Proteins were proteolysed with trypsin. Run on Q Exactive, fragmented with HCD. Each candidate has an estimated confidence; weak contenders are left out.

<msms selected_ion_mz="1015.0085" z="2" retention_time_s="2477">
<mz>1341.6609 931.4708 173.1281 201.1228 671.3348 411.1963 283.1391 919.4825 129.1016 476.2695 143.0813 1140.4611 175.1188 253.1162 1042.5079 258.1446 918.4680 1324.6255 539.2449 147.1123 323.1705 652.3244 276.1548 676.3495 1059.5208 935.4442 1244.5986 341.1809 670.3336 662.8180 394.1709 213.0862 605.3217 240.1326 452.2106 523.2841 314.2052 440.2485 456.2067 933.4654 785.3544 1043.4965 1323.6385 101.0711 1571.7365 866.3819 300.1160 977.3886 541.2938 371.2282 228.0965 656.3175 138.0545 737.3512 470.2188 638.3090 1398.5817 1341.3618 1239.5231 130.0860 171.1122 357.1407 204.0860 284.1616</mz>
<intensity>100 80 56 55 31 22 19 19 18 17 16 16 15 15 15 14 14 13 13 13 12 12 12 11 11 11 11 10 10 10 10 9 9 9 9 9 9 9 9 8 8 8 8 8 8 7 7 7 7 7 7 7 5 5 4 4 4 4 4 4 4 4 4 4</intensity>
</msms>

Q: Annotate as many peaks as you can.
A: 147.1123 is y1 +K | 276.1548 is y2 +E | 476.2695 is y4 +TV | 676.3495 is y6 +AE | 931.4708 is y9 +PSA | 1059.5208 is y10 +Q | 1244.5986 is y12 +GQ | 1341.6609 is y13 +P | 671.3348 is y13(2+) | 1571.7365 is y15 +TE | 201.1228 is b2 +TV | 314.2052 is b3 +L | 371.2282 is b4 +G | 129.1016 is y1-H2O | 130.0860 is y1-NH3 | 258.1446 is y2-H2O | 1042.5079 is y10-NH3 | 1323.6385 is y13-H2O | 1324.6255 is y13-NH3 | 662.8180 is y13-NH3(2+) | 440.2485 is b5-H2O | 541.2938 is b6-H2O | 670.3336 is b7-H2O | 173.1281 is a2 | 143.0813 is int. AA | 171.1122 is int. LG | 283.1391 is int. PGQ | 411.1963 is int. PGQQ | 456.2067 is int. PSAAE | 101.0711 is imm Q

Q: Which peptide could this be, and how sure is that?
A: TVLGSTEPGQQPSAAETVEK - confident

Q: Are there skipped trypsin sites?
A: No missed sites.

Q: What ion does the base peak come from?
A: The ion y13 accounts for m/z 1341.6609: the last 13 residues (PGQQPSAAETVEK), charge 1+.